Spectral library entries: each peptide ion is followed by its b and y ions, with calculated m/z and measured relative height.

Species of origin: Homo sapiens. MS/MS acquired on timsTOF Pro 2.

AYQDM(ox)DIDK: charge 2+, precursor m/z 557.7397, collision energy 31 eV
375.224	39	y3
478.193	83	b4
490.251	67	y4
637.286	100	y5
740.256	39	b6
752.313	88	y6
880.372	72	y7

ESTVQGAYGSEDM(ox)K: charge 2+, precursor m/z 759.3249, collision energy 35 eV
294.148	42	y2
318.130	41	b3
409.175	36	y3
417.198	46	b4
545.257	100	b5
625.250	41	y5
673.315	19	b7
682.271	17	y6
845.335	17	y7
916.372	19	y8
973.393	44	y9
1101.452	59	y10
1200.520	19	y11

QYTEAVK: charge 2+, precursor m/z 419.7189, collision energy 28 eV
246.181	76	y2
292.129	73	b2
317.218	14	y3
446.261	74	y4
522.219	42	b4
547.309	100	y5
593.257	45	b5
710.372	27	y6

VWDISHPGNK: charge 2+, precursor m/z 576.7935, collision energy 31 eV
261.156	45	y2
286.155	8	b2
318.177	36	y3
401.182	38	b3
415.230	94	y4
552.289	20	y5
601.298	9	b5
639.321	57	y6
738.357	45	b6
752.405	43	y7
867.432	100	y8
1053.511	18	y9

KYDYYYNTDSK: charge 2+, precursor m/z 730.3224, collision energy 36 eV
234.145	57	y2
292.166	100	b2
349.172	20	y3
407.193	36	b3
450.219	55	y4
570.256	52	b4
727.326	61	y6
733.319	16	b5
890.389	35	y7
1168.479	39	y9
1331.543	36	y10

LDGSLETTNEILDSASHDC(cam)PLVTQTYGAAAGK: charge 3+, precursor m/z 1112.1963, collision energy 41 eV
346.208	61	y4
373.172	47	b4
433.722	72	y9 2+
474.267	52	y6
486.256	16	b5
615.298	100	b6
637.330	34	y7
638.848	86	y13 2+
716.346	19	b7
718.864	17	y14 2+
738.378	36	y8
888.423	86	y17 2+
892.421	34	b17 2+
967.457	17	y19 2+
967.484	16	y10
1024.971	50	y20 2+
1029.950	41	b19 2+
1081.513	86	y21 2+
1135.018	53	b21 2+
1138.055	16	y22 2+

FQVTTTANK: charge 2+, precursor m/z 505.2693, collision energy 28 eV
261.156	35	y2
276.134	11	b2
332.193	60	y3
375.203	25	b3
433.241	22	y4
534.288	41	y5
577.298	15	b5
635.336	100	y6
678.346	15	b6
734.404	86	y7
862.463	32	y8

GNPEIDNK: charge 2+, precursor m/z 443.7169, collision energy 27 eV
261.156	97	y2
269.124	38	b3
376.183	100	y3
489.267	52	y4
618.309	83	y5
715.362	82	y6
740.321	18	b7

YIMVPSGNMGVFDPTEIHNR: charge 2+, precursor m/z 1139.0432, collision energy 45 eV
277.155	72	b2
408.195	100	b3
426.221	18	y3
507.264	25	b4
539.305	28	y4
668.347	29	y5
862.413	19	b8
866.448	58	y7
981.475	40	y8
1128.543	12	y9

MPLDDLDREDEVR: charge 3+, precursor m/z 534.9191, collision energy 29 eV
274.187	9	y2
403.230	19	y3
457.212	11	b4
516.259	41	y8 2+
518.257	4	y4
572.238	6	b5
573.773	28	y9 2+
600.764	10	b10 2+
631.286	31	y10 2+
647.299	13	y5
687.828	69	y11 2+
736.355	100	y12 2+

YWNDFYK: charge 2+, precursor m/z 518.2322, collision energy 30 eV
310.176	12	y2
350.150	14	b2
457.245	30	y3
464.193	8	b3
572.271	13	y4
579.220	22	b4
686.314	100	y5
726.288	19	b5
872.394	25	y6

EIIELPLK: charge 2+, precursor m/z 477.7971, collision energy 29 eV
243.134	17	b2
260.197	28	y2
356.218	15	b3
357.250	100	y3
470.334	41	y4
485.261	10	b4
599.376	61	y5
712.460	24	y6
825.544	10	y7

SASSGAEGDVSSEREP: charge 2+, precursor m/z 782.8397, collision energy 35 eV
246.108	28	b3
390.162	84	b5
401.214	85	y3
461.199	81	b6
530.257	9	y4
590.242	97	b7
617.289	97	y5
647.263	21	b8
704.321	100	y6
762.290	21	b9
803.389	51	y7
861.358	34	b10
918.416	68	y8
948.391	44	b11
975.438	75	y9
1104.480	9	y10
1164.465	35	b13
1175.517	32	y11
1232.539	21	y12
1319.571	21	y13
1320.566	9	b14

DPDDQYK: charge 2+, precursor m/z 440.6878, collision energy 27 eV
310.176	21	y2
328.114	9	b3
438.235	16	y3
443.141	8	b4
553.262	23	y4
571.199	21	b5
668.289	100	y5
734.263	10	b6
765.341	15	y6